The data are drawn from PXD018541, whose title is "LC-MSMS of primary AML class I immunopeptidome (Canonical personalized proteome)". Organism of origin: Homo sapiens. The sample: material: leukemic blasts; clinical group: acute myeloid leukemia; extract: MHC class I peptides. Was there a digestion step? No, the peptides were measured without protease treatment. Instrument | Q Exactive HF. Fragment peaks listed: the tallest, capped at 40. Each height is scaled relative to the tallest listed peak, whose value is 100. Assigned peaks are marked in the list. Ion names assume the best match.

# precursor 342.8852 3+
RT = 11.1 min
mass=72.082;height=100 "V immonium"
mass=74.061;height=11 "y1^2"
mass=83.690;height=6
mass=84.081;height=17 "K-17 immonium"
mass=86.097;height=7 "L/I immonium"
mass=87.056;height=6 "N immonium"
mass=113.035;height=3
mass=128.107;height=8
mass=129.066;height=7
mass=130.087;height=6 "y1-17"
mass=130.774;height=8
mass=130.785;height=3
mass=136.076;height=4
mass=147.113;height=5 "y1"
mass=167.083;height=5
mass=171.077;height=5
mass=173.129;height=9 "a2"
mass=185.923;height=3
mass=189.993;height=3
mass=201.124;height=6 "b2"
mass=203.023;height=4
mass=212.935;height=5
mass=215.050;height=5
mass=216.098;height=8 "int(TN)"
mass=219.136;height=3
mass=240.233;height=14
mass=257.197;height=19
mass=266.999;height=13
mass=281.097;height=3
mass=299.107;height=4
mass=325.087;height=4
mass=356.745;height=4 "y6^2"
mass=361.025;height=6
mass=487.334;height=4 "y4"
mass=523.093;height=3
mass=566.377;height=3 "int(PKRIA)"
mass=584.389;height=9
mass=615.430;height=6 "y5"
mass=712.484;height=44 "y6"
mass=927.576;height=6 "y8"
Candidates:
  VTNPKRIAK | 0.98
Mods: none; Monoisotopic mass: 1025.6346 Da; Precursor error: -0.8 ppm; Matched intensity: 62%; Bonds covered: 6 of 8; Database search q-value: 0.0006; Residues whose order the peaks leave open: R6-A8